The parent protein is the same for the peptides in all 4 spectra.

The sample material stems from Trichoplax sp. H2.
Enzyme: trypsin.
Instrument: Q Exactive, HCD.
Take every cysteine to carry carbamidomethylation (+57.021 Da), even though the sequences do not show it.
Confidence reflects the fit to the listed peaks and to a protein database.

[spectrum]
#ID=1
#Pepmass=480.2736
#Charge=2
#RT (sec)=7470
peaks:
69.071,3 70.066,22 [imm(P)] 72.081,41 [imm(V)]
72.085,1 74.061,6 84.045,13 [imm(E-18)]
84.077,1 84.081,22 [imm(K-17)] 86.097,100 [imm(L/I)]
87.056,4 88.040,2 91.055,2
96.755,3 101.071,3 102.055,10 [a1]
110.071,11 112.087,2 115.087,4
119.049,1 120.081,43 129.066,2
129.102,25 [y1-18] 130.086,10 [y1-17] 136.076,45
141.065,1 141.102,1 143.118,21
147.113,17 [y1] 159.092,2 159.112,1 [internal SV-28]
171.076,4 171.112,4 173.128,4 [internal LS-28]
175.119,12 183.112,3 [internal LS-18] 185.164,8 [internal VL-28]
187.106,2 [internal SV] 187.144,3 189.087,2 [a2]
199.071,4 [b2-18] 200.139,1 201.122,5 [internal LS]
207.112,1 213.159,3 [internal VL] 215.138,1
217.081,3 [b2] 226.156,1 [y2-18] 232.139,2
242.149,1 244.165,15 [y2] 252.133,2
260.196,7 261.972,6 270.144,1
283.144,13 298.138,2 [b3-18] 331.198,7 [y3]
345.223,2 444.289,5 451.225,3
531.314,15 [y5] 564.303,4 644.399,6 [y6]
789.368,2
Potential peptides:
1. ESVLSISPK | 0.99

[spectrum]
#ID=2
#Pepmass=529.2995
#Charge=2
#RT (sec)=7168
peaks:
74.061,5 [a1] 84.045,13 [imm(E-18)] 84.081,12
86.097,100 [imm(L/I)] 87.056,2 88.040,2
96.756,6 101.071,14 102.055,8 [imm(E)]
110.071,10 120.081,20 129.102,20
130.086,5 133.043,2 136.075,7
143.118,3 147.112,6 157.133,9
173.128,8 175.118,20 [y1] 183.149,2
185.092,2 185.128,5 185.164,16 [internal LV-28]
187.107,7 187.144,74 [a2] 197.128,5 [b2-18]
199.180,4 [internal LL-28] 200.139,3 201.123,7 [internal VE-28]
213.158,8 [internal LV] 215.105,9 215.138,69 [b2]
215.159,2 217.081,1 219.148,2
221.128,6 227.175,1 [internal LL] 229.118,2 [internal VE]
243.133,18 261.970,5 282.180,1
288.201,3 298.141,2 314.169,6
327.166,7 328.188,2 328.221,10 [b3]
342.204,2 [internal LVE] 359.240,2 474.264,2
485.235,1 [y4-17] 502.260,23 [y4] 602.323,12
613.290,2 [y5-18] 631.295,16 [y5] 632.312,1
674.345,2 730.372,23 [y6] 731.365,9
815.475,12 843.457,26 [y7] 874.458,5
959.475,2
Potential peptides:
1. TLLVEPTER | 0.98
Likely interfering peptide: VDLEQDAIR/2 at m/z 529.78, with y2 288.201; b3 328.188; y3 359.240; y4 474.264; y5 602.323; y6 731.365; y8 959.475

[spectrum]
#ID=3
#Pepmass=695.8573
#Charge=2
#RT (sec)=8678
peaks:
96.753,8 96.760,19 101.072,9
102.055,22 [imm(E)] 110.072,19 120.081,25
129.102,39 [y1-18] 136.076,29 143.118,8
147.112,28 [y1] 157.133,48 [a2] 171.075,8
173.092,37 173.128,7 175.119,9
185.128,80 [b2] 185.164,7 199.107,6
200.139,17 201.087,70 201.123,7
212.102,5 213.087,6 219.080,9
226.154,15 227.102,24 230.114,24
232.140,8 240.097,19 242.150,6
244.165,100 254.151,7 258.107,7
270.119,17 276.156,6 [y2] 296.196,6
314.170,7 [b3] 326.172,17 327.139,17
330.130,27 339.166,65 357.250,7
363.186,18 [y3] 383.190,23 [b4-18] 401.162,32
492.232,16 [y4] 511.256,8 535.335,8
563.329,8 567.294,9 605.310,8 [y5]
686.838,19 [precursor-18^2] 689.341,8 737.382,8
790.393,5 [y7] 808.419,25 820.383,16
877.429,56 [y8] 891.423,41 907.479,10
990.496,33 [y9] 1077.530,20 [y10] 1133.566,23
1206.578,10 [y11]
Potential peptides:
1. LAESISNAIESEK | 0.99

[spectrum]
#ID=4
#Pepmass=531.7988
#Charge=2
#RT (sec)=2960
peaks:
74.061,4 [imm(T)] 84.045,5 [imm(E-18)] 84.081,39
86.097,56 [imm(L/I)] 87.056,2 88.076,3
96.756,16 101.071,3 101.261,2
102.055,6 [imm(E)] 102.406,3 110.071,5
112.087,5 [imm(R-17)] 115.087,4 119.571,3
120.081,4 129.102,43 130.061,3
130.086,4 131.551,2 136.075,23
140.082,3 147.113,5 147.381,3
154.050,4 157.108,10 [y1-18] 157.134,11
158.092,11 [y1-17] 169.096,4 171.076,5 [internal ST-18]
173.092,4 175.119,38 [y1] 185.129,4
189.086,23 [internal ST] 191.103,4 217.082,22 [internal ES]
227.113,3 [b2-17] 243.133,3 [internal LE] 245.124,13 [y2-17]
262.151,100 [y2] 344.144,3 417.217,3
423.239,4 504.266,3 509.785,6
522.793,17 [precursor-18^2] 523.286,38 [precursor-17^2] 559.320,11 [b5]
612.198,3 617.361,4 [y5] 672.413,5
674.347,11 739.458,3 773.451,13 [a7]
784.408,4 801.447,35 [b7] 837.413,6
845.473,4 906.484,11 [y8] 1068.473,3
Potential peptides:
1. RSTTILESR | 0.99

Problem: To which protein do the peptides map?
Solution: FACT complex subunit (TRIADDRAFT_18255, B3RJ01, Trichoplax adhaerens).

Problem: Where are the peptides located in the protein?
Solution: LAESISNAIESEK (213-225), TLLVEPTER (286-294), ESVLSISPK (355-363), RSTTILESR (445-453).

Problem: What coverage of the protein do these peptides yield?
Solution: A total of 40 of 1022 residues (4%).